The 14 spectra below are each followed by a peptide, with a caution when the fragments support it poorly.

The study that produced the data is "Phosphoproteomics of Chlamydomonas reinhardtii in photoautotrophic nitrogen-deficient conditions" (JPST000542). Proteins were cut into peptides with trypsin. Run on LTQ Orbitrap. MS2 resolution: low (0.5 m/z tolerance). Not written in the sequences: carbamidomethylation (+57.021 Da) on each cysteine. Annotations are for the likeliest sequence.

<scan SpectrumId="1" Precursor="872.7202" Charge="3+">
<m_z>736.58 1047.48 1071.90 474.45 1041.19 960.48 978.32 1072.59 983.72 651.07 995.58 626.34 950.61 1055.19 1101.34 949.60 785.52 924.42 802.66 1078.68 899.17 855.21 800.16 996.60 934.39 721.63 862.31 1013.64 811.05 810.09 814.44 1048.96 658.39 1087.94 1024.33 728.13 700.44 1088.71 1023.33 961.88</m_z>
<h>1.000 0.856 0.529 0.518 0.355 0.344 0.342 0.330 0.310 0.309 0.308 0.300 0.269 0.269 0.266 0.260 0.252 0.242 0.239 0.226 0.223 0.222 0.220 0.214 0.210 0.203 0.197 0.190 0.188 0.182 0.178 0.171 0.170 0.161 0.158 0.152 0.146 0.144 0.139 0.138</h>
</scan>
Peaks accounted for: {"736.58": "y14-H3PO4++ or y13++", "1047.48": "b10", "1071.90": "b20++", "474.45": "y4", "1041.19": "y19++", "983.72": "y18++", "651.07": "b6", "949.60": "b10-H3PO4", "785.52": "y14++", "934.39": "b9", "1023.33": "b20-H3PO4++"}
Candidate peptides:
- VVS[+79.9663]GLDPDAIPSDENVS[+79.9663]SSLPTTR: 40%
- VVS[+79.9663]GLDPDAIPSDENVSS[+79.9663]SLPTTR: 25%
- VVS[+79.9663]GLDPDAIPSDENVSSS[+79.9663]LPTTR: 20%
- none of these: 15%
These differ only in where the modification sits.

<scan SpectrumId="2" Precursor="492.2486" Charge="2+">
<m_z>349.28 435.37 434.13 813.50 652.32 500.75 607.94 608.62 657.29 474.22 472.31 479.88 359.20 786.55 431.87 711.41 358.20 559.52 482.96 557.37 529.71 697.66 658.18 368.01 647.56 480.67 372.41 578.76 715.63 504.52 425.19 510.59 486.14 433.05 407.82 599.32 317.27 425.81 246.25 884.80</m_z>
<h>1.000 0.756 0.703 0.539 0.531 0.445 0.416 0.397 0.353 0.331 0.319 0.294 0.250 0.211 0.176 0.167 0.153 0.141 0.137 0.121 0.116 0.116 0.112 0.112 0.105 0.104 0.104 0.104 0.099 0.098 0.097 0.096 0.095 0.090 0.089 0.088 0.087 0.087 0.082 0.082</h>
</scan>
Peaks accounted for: {"813.50": "y7", "472.31": "y4", "359.20": "y3", "786.55": "y8-H3PO4", "711.41": "b8-H3PO4", "559.52": "y5", "715.63": "y7-H3PO4", "425.19": "b4", "246.25": "y2"}
Candidate peptides:
- VAS[+79.9663]SSLLAR: 60%
- VASS[+79.9663]SLLAR: 40%
These differ only in where the modification sits.

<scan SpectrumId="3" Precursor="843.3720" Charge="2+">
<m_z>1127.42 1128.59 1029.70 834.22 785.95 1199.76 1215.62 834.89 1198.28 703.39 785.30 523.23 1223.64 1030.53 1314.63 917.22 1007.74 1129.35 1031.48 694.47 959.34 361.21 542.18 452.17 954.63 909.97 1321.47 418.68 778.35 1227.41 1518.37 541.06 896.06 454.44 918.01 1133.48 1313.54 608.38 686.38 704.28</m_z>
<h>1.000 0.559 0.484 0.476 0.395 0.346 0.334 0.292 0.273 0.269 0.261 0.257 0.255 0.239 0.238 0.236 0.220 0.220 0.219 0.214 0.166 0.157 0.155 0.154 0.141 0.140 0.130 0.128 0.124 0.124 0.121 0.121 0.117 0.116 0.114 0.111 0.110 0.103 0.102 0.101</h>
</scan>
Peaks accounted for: {"1127.42": "y11", "1128.59": "y11 M+1", "834.22": "parent-H2O++", "1215.62": "y13-H3PO4", "703.39": "y7-H3PO4", "1314.63": "y14-H3PO4 or b15-H3PO4", "959.34": "y9", "361.21": "y3", "542.18": "b6-NH3", "1227.41": "b14-H3PO4", "1313.54": "y13", "608.38": "y13-H3PO4++", "704.28": "y7-H3PO4 M+1"}
Candidate peptides:
- TATVDAPASAS[+79.9663]SEGSVR: 40%
- TATVDAPASASS[+79.9663]EGSVR: 30%
- TATVDAPAS[+79.9663]ASSEGSVR: 20%
- TATVDAPASASSEGS[+79.9663]VR: 10%
These differ only in where the modification sits.

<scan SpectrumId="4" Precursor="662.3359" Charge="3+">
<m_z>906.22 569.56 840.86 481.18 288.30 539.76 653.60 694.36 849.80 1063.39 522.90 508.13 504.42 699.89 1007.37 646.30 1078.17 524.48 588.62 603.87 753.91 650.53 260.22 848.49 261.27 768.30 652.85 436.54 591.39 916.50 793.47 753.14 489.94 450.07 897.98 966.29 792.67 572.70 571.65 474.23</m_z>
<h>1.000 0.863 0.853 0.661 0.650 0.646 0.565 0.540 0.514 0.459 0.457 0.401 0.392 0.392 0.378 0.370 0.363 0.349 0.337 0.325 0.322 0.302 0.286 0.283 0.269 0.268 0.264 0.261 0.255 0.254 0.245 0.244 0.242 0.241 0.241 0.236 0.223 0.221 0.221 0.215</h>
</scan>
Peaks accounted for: {"906.22": "b21++", "569.56": "y5", "288.30": "y2", "539.76": "b14++", "694.36": "b8", "849.80": "b20++", "504.42": "b13++", "699.89": "b17-H2O++", "1007.37": "b13", "646.30": "y14++", "524.48": "b6", "848.49": "b11-NH3", "793.47": "y7", "489.94": "y9++"}
Candidate peptides:
- GPQGLAGLGGGAAANGS[+79.9663]PALLR: 90%
Elemental formula: C81H138N27O29P
Explained intensity: 44%
Order not fixed by the main ion series: G1-A6, G7-L8, G9-A13, G16-S17, P18-L20

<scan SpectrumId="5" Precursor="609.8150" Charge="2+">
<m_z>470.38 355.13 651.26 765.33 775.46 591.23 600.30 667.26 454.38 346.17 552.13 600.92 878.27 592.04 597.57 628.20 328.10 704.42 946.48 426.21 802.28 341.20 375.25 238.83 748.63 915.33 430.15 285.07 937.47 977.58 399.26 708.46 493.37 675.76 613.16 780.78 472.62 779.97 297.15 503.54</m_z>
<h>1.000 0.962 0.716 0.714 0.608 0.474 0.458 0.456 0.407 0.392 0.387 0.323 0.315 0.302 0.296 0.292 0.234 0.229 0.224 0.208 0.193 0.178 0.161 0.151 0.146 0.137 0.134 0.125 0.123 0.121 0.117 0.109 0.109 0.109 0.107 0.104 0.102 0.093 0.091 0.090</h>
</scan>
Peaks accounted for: {"470.38": "y4", "355.13": "y6++ or y3-H2O", "651.26": "b8-H3PO4", "765.33": "y7", "667.26": "y7-H3PO4", "454.38": "b5", "600.92": "parent-H2O++", "878.27": "y8", "946.48": "b11-H3PO4", "426.21": "a5", "341.20": "b4", "748.63": "b9-H3PO4", "977.58": "y9", "708.46": "y6", "493.37": "b6-H2O"}
Candidate peptides:
- GLAVLGS[+79.9663]APPTR: 99%
Elemental formula: C50H88N15O18P
Explained intensity: 52%
Order not fixed by the main ion series: G1-A3, S7-A8, P9-R12

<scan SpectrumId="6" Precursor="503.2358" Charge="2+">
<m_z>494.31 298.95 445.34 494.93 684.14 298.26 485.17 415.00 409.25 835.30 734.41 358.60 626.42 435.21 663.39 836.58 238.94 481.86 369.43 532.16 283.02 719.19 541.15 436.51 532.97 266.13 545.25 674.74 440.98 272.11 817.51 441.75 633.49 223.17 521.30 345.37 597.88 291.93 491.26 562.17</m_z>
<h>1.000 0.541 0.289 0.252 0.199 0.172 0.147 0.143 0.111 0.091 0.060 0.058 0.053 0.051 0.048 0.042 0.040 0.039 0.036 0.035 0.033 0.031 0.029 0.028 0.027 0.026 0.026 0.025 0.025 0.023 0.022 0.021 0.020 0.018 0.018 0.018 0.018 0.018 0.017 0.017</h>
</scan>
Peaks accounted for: {"494.31": "parent-H2O++", "409.25": "y7-H2O++", "835.30": "y7", "734.41": "y6", "663.39": "y5", "369.43": "y7-H3PO4++", "272.11": "b3", "817.51": "y7-H2O"}
Candidate peptides:
- GLTATTS[+79.9663]FK: 75%
- GLTATT[+79.9663]SFK: 20%
These differ only in where the modification sits.

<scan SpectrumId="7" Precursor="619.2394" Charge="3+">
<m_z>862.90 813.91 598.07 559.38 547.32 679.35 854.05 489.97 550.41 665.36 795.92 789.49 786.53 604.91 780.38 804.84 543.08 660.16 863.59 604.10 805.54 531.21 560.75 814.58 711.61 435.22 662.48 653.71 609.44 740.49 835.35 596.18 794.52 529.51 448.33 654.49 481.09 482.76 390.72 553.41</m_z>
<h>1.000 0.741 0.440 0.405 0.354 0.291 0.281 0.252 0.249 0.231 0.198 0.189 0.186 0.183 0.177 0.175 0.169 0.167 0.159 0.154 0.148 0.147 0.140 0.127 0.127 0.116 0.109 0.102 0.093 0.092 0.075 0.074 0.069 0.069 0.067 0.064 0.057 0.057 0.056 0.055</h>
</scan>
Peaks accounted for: {"862.90": "b14++", "813.91": "b14-H3PO4++", "547.32": "b10-H3PO4++", "679.35": "b6", "854.05": "b14-H2O++", "489.97": "b9-H3PO4++", "550.41": "y4 or b5", "665.36": "y5", "789.49": "b13++", "786.53": "y13-H3PO4++", "604.91": "b11-H3PO4++ or y10-H3PO4++", "780.38": "y6", "711.61": "b12++", "435.22": "y3", "662.48": "b12-H3PO4++", "653.71": "y10++ or b11++", "740.49": "b13-H3PO4++", "835.35": "y13++", "596.18": "b10++", "794.52": "b7", "448.33": "y7++", "482.76": "y8-H3PO4++", "390.72": "y6++"}
Candidate peptides:
- DALHLEDS[+79.9663]DDDDRM[+15.9949]L: 99%
Elemental formula: C70H111N20O35PS
Explained intensity: 65%
Order not fixed by the main ion series: D1-A2, L3-E6

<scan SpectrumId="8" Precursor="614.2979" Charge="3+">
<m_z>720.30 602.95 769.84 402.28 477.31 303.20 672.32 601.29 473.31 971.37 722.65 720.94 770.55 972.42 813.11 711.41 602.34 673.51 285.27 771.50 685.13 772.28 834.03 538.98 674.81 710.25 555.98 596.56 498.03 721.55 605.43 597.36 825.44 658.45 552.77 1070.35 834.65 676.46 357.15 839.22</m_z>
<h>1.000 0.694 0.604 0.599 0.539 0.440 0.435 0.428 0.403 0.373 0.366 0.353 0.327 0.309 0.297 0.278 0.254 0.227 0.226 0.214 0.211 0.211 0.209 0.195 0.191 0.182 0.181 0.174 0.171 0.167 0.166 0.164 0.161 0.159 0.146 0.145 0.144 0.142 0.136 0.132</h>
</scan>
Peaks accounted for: {"720.30": "b14++", "769.84": "b15++", "402.28": "y3", "477.31": "b9-H2O++", "303.20": "y2", "672.32": "y6", "601.29": "y5", "473.31": "y4", "971.37": "b9", "711.41": "b14-H2O++", "673.51": "y6 M+1", "285.27": "y2-H2O or b3-H3PO4", "771.50": "y7", "685.13": "b13++", "834.03": "b16++", "1070.35": "b10"}
Candidate peptides:
- SQS[+79.9663]STELSAVVAQAVQR: 50%
- S[+79.9663]QSSTELSAVVAQAVQR: 40%
These differ only in where the modification sits.

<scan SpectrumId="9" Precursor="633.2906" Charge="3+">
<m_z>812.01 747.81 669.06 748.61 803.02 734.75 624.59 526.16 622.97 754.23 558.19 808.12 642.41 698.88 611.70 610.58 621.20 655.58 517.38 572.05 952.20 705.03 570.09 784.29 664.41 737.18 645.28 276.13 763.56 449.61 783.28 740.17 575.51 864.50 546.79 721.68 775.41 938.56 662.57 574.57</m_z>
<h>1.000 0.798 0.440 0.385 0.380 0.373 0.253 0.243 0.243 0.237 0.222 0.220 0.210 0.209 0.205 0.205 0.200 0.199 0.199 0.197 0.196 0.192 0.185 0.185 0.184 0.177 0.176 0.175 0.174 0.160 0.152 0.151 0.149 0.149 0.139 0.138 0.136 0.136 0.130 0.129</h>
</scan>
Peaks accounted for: {"812.01": "y16++", "747.81": "y14++", "669.06": "y12++", "803.02": "y16-H2O++", "558.19": "b12-H2O++ or y17-H3PO4+++", "642.41": "b14-H3PO4++", "698.88": "y14-H3PO4++", "655.58": "y13-H3PO4++", "517.38": "y5", "572.05": "y10++", "784.29": "b16++", "664.41": "y6", "276.13": "b3", "783.28": "y15++"}
Candidate peptides:
- AGFGASAGHLS[+79.9663]PTFGEGVR: 90%
- AGFGASAGHLSPT[+79.9663]FGEGVR: 10%
These differ only in where the modification sits.
Elemental formula: C80H121N24O28P
Explained intensity: 47%
Order not fixed by the main ion series: A1-F3, S6-A7, G8-H9, L10-T13, G15-E16, G17-R19

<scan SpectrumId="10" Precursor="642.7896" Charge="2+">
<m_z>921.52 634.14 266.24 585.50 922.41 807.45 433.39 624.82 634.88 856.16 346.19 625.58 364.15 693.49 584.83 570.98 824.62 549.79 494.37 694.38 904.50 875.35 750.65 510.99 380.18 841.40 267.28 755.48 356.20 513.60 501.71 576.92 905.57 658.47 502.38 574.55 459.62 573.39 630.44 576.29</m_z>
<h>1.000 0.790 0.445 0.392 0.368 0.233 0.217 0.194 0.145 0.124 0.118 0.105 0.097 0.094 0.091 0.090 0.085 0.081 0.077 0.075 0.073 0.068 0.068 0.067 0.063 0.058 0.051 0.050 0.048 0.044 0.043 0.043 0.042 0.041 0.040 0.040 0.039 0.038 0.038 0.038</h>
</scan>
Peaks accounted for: {"921.52": "y10", "634.14": "parent-H2O++", "266.24": "b3-H3PO4", "922.41": "y10 M+1", "807.45": "y9", "433.39": "y5", "346.19": "y4 or b3-H2O", "364.15": "b3", "693.49": "y7", "494.37": "b6-H3PO4", "904.50": "y10-NH3", "510.99": "y11++", "380.18": "b4-H3PO4", "841.40": "b9-H3PO4", "905.57": "y10-NH3 M+1"}
Candidate peptides:
- S[+79.9663]PVNGGFLSGGGR: 99%
Elemental formula: C51H82N17O20P
Explained intensity: 64%
Order not fixed by the main ion series: S1-P2, F7-L8, S9-R13

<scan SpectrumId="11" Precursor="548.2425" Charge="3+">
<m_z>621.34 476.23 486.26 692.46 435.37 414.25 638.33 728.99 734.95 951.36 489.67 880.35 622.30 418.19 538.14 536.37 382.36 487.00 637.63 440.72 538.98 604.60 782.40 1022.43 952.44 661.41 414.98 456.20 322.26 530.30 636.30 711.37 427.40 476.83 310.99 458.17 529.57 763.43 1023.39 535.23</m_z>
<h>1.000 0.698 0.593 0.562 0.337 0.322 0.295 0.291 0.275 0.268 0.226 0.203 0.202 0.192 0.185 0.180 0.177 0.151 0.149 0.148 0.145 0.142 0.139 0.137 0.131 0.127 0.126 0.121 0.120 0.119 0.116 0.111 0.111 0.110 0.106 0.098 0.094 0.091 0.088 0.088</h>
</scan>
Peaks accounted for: {"621.34": "y5", "476.23": "b10++", "692.46": "y6", "435.37": "y3", "728.99": "y14++", "734.95": "b15++", "951.36": "b10", "880.35": "b9", "622.30": "y5 M+1", "418.19": "y3-NH3 or y8++", "382.36": "y7++", "440.72": "b9++", "782.40": "b9-H3PO4", "1022.43": "b11", "952.44": "b10 M+1", "661.41": "b14++", "456.20": "b5-H3PO4", "322.26": "y2", "636.30": "y13-H3PO4++", "711.37": "b8-H3PO4", "427.40": "b10-H3PO4++", "763.43": "y7", "1023.39": "b11 M+1"}
Candidate peptides:
- DASLS[+79.9663]PSAAAAADLM[+15.9949]R: 80%
- DAS[+79.9663]LSPSAAAAADLM[+15.9949]R: 10%
- DASLSPS[+79.9663]AAAAADLM[+15.9949]R: 5%
These differ only in where the modification sits.

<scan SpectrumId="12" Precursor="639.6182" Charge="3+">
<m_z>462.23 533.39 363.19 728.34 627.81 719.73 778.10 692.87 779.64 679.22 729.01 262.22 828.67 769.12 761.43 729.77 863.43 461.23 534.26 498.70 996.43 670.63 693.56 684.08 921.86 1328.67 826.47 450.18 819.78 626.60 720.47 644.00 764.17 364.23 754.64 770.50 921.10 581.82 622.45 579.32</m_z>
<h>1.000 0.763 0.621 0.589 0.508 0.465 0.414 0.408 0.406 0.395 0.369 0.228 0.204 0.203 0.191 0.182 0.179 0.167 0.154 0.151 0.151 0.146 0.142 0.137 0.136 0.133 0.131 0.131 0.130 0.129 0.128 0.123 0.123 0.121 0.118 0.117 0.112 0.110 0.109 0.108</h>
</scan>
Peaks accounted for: {"462.23": "y4", "533.39": "y5", "363.19": "y3", "728.34": "b13++ or b7-H3PO4", "778.10": "b14++", "692.87": "b12++", "779.64": "b15-H3PO4++", "679.22": "b13-H3PO4++", "262.22": "y2", "828.67": "b15++", "761.43": "y7", "461.23": "y8++", "534.26": "y5 M+1", "498.70": "b9++", "996.43": "b9", "644.00": "b12-H3PO4++", "364.23": "y3 M+1"}
Candidate peptides:
- KES[+79.9663]TANDGLCDLAVTSR: 65%
- KEST[+79.9663]ANDGLCDLAVTSR: 25%
These differ only in where the modification sits.

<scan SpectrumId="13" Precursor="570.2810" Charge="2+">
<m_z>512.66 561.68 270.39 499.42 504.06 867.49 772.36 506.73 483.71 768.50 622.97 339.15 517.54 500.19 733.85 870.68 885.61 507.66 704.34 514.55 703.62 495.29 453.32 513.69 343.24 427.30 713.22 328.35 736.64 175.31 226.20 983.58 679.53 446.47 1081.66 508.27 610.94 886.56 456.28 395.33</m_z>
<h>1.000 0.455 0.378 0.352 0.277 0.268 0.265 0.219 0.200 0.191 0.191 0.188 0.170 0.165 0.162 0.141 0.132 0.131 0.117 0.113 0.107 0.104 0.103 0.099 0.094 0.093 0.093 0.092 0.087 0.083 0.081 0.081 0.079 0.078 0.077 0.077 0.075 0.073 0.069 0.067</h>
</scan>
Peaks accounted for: {"561.68": "parent-H2O++", "270.39": "b2", "867.49": "b9-H3PO4", "483.71": "b9++ or y9-H2O++", "768.50": "b8-H3PO4", "517.54": "y5", "870.68": "y8", "885.61": "y9-H3PO4", "703.62": "y7", "328.35": "y3-NH3", "175.31": "y1", "983.58": "y9", "446.47": "y4", "508.27": "b4", "886.56": "y9-H3PO4 M+1"}
Candidate peptides:
- RLS[+79.9663]ADATAVR: 99%
Elemental formula: C43H79N16O18P
Explained intensity: 37%
Order not fixed by the main ion series: T7-V9

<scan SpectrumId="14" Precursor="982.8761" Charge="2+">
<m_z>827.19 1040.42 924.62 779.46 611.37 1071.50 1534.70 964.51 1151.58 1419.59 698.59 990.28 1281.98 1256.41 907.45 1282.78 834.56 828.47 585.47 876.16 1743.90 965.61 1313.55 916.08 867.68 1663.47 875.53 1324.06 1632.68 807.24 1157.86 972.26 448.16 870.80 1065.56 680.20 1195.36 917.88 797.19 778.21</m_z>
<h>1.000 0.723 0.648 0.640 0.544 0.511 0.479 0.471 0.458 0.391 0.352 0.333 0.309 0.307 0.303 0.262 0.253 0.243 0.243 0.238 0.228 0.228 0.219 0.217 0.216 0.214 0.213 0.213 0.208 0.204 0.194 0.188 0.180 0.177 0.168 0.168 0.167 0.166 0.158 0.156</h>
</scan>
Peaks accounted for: {"1040.42": "y8", "779.46": "y7-H3PO4", "611.37": "y5", "1071.50": "y9-H3PO4", "1534.70": "b13-H3PO4", "1419.59": "b12-H3PO4", "698.59": "b7-H3PO4", "1256.41": "b11-H3PO4", "907.45": "b8-H2O", "585.47": "b6-H3PO4 or y9++", "1313.55": "y11-H3PO4", "1632.68": "b13", "448.16": "y4", "778.21": "b7-H2O"}
Candidate peptides:
- LT[+79.9663]GDSELEYS[+79.9663]VYDEGK: 60%
- LTGDS[+79.9663]ELEYS[+79.9663]VYDEGK: 35%
These differ only in where the modification sits.